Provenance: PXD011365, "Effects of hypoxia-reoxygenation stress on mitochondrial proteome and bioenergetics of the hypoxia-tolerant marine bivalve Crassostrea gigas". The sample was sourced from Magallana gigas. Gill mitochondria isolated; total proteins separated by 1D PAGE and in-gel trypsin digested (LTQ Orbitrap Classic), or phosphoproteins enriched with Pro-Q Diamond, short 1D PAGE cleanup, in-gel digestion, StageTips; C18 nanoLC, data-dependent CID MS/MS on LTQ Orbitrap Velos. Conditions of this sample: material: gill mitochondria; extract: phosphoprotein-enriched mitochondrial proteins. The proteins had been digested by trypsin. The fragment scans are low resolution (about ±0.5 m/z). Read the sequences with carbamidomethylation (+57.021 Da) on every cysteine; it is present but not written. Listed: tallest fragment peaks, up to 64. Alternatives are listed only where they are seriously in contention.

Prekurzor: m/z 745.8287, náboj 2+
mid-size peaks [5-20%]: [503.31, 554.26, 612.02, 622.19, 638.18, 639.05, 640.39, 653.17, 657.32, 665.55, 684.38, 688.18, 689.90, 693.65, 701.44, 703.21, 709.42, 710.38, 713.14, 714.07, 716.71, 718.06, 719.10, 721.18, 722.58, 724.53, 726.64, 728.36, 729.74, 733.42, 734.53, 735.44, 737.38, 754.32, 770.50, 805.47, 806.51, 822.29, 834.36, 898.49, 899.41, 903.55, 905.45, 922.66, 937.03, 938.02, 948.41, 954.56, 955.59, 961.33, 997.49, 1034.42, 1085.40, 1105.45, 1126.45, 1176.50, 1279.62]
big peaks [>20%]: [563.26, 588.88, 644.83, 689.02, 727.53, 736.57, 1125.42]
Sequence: DSYPEELYM(ox)TAR - 99%
PTMs: oxidation on M9
Bonds covered: 6 of 11
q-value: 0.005
Stretches of unproven order: D1-S2, P4-E5, M9-R12
Fragment matches:
563.26,y9²⁺
644.83,y10²⁺
657.32,y5
703.21,b6-H2O
721.18,b6
736.57,precursor-H2O²⁺
770.50,y6
834.36,b7
899.41,y7
997.49,b8
1125.42,y9